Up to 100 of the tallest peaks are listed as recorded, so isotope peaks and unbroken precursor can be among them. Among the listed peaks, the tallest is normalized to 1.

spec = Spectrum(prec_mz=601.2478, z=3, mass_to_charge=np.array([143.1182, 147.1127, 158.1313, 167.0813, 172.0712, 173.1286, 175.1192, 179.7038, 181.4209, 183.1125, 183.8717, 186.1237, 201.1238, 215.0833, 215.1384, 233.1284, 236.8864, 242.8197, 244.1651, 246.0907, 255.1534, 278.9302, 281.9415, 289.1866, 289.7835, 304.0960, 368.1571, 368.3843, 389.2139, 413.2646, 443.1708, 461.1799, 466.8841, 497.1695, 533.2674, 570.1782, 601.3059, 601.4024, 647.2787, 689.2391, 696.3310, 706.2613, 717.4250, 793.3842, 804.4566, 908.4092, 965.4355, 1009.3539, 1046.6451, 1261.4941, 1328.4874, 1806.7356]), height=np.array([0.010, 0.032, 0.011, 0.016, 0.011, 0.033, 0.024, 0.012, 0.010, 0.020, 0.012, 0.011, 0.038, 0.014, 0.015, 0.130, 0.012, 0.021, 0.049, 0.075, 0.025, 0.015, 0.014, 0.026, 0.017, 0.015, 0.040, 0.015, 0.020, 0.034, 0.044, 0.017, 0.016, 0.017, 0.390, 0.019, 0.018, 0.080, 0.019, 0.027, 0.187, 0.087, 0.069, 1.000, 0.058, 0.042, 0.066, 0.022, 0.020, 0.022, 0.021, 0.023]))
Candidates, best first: {"MGGGGTMNMGDPYGSGGQK": "99%"}
Modified residues: none | Formula: C71H112N22O27S3 | Error: -0.8 ppm | Intensity explained: 67% | Cleavages seen: 10 of 18 | Species: Mus musculus | Neutral mass: 1800.722 Da | Residues whose order the peaks leave open: M1-G3, G4-T6, M7-N8, G14-S15, G16-Q18
Matched peaks:
y1 147.11
internal-GGG 172.07
b3 246.09
internal-MGD 304.10
y4 389.21
b6-H2O 443.17
b6 461.18
y6 533.27
b8-NH3 689.24
y7 696.33
b8 706.26
y8 793.38
y9 908.41
y10 965.44
b11 1009.35

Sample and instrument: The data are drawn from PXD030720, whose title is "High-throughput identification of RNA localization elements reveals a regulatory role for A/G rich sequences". The analysed material came from Mus musculus. Conditions of this sample: material: RNA pull-down eluate from differentiated neuronal cell lysate; extract: desthiobiotinylated RNA affinity purification. Protease used: trypsin. The instrument in this experiment was Q Exactive HF. The software merged each recognised isotope cluster into one peak at charge 1.